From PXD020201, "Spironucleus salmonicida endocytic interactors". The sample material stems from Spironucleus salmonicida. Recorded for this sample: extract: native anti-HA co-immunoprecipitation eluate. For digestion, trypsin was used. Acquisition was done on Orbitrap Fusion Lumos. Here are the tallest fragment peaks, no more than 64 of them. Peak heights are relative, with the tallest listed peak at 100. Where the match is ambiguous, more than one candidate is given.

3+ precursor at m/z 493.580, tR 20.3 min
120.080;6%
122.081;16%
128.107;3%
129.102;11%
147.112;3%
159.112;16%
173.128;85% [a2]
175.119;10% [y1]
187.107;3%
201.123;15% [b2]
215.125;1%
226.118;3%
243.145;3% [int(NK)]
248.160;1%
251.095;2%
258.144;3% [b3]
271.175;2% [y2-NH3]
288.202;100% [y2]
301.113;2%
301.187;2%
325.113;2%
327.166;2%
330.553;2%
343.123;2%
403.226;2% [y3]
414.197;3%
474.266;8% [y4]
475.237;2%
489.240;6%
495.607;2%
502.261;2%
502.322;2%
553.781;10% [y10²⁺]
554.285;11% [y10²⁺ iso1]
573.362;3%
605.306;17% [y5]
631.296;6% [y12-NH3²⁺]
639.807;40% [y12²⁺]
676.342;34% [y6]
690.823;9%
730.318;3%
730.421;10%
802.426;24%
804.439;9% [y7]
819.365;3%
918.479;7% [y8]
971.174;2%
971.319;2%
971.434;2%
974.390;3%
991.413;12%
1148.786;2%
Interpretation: SLGDSTNKAMADIR - 99%
Mods: none | Chemical formula: C59H103N19O23S | Explained intensity: 68% | Bond coverage: 11 of 13 | Measured neutral mass: 1477.718 Da | Order not fixed by the main ion series: S1-L2, S5-T6